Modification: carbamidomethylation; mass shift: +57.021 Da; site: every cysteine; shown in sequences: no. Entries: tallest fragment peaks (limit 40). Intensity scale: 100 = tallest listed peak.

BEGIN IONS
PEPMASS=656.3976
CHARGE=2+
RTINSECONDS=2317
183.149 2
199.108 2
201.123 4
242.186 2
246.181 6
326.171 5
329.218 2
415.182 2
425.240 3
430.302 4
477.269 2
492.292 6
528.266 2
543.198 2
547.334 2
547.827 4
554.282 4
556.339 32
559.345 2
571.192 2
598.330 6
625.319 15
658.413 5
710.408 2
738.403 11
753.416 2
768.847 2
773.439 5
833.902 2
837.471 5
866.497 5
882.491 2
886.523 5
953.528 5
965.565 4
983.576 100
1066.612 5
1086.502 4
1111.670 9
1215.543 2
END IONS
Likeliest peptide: SIKPLDVEAIVK [almost certain]
Mods: none | Chemical formula: C60H106N14O18 | Explained intensity: 83% | Bonds covered: 9 of 11 | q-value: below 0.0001 | Protein match: Pyruvate dehydrogenase E1 component subunit beta, mitochondrial (CTHT_0006350, G0RYE0) | Residues whose order the peaks leave open: S1-I2, V11-K12
What each peak is: 201.123 -> b2, 242.186 -> internal IK, 246.181 -> y2, 326.171 -> internal PLD, 329.218 -> b3, 415.182 -> internal DVEA, 425.240 -> internal PLDV, 430.302 -> y4, 477.269 -> b9 2+, 492.292 -> y9 2+, 547.334 -> y10-H2O 2+, 547.827 -> y10-NH3 2+, 554.282 -> internal PLDVE, 556.339 -> y10 2+, 559.345 -> y5, 625.319 -> internal PLDVEA, 658.413 -> y6, 773.439 -> y7, 882.491 -> b8, 886.523 -> y8, 953.528 -> b9, 965.565 -> y9-H2O, 983.576 -> y9, 1066.612 -> b10, 1111.670 -> y10

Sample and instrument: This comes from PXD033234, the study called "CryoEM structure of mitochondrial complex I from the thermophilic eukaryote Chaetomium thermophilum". Organism: Thermochaetoides thermophila. Cleavage enzyme: trypsin. How were the spectra acquired? On Orbitrap Fusion Lumos, using HCD.